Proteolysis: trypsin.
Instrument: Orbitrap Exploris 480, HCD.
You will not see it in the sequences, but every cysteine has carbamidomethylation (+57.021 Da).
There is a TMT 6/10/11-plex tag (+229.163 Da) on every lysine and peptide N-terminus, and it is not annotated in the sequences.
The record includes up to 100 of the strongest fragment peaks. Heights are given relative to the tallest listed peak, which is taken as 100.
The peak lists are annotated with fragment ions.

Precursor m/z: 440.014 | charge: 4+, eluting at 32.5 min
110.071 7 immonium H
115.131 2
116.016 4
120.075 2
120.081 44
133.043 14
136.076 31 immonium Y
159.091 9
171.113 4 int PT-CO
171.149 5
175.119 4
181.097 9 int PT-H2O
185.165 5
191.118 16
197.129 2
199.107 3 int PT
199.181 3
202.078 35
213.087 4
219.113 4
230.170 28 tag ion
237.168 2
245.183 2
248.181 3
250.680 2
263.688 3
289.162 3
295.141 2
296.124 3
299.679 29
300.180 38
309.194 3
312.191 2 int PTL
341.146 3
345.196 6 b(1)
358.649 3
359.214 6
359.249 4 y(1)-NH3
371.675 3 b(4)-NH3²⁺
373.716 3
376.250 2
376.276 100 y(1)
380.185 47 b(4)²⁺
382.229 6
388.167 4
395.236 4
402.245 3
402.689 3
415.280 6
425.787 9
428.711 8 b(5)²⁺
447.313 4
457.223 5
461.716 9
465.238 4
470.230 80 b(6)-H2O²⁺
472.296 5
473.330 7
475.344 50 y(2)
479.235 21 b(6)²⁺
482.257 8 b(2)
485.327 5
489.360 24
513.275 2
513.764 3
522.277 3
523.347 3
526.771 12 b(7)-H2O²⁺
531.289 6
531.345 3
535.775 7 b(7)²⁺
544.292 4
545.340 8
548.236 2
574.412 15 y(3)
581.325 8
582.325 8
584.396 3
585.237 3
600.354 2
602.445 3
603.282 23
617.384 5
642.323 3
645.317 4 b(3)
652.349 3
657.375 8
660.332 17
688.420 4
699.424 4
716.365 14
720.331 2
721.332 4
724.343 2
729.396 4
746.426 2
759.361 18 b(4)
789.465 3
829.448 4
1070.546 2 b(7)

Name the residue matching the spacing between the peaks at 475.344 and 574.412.
The gap is 99.068, which matches valine (V), residue mass 99.068.

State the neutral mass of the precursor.
Taking the proton mass 1.00728 off the m/z and then multiplying by 4 gives 1756.027 Da.

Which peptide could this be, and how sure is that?
N[Deamidated]HYNPTLIVVK, near certain, 99%

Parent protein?
UDP-3-O-acylglucosamine N-acyltransferase (lpxD, A0A411DJJ8, Chryseobacterium indologenes), residues 68 to 78.

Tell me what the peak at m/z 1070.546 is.
The identity of the m/z 1070.546 peak is b(7): the first 7 residues (NHYNPTL), charge 1+.

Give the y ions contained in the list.
y1, y2 and y3.

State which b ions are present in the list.
b1, b2, b3, b4, b5, b6 and b7.